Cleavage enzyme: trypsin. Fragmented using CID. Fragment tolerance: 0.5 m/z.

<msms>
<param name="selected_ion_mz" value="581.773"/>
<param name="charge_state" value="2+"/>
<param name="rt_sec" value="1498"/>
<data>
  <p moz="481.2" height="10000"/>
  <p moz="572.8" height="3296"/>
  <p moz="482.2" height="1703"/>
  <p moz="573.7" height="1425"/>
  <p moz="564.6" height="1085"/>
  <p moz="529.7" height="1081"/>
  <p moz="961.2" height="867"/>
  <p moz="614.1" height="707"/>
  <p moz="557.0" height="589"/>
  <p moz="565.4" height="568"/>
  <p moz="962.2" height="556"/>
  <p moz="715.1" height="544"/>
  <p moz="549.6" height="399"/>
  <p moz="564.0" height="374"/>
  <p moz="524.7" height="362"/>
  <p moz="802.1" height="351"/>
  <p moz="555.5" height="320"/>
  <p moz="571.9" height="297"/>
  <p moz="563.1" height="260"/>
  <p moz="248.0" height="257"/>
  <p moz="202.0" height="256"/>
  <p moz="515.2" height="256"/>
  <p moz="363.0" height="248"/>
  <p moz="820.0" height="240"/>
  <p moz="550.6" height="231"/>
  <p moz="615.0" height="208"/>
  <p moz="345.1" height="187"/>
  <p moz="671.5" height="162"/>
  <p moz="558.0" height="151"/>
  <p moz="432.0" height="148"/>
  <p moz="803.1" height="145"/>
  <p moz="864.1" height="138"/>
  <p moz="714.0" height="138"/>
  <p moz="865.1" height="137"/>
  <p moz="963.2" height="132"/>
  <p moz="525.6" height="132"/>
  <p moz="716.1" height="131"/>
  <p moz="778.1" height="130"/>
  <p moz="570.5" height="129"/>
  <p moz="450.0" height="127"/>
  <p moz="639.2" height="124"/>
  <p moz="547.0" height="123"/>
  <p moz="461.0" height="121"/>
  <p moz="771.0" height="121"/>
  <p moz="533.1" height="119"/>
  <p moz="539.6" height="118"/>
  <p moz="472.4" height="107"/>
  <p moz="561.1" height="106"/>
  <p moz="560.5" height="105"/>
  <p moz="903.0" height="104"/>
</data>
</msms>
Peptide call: NSPPEFQDTK
Posterior probability: 95%
Chemical formula: C50H75N13O19
Monoisotopic mass: 1161.5302 Da
Bond coverage: 4 of 9
Measured neutral mass: 1161.531 Da
Order taken from the database: P3-Q7, T9-K10
Identified fragments: 202.0 (b2); 248.0 (y2); 363.0 (y3); 481.2 (y8²⁺); 524.7 (y9²⁺); 572.8 (precursor-H2O²⁺); 961.2 (y8); 962.2 (y8 iso1)